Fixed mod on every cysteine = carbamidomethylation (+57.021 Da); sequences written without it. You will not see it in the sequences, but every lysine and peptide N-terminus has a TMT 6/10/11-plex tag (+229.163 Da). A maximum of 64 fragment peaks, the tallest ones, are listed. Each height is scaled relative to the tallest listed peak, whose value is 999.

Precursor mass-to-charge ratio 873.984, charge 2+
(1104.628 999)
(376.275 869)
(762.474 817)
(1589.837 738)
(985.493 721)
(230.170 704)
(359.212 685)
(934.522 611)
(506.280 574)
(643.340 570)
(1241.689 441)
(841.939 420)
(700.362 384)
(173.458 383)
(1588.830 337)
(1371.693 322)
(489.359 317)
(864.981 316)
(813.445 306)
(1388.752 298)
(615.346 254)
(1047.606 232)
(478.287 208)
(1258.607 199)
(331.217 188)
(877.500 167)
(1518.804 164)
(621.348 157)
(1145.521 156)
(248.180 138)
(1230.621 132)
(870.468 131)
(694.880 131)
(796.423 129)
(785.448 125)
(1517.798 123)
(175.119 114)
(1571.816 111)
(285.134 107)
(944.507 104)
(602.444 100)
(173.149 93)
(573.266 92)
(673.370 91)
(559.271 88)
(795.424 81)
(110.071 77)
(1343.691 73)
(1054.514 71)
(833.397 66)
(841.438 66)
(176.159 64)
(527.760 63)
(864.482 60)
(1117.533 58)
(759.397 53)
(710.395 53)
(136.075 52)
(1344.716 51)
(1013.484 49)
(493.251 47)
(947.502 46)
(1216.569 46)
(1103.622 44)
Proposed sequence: EFHGLGDCIIK (0.99)
Matched intensity: 75% | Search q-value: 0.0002 | Measured neutral mass: 1745.953 Da | Order taken from the database: none
Fragment annotation:
110.071 imm(H)
230.170 intact tag
285.134 int(FH)
331.217 a1
359.212 b1
376.275 y1
478.287 a2
489.359 y2
493.251 b7++
506.280 b2
573.266 b8++
602.444 y3
615.346 a3
621.348 y9++
643.340 b3
694.880 y10++
700.362 b4
762.474 y4
785.448 a5
813.445 b5
864.981 p-H2O++
870.468 b6
877.500 y5
934.522 y6
985.493 b7
1047.606 y7
1104.628 y8
1117.533 a8
1145.521 b8
1230.621 a9
1241.689 y9
1258.607 b9
1343.691 a10
1371.693 b10
1388.752 y10

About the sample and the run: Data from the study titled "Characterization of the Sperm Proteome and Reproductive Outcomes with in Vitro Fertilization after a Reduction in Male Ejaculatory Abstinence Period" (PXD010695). The biological material was derived from Homo sapiens. The protein sample was treated with trypsin for digestion. Instrument used: Orbitrap Fusion. Fragmentation used: HCD.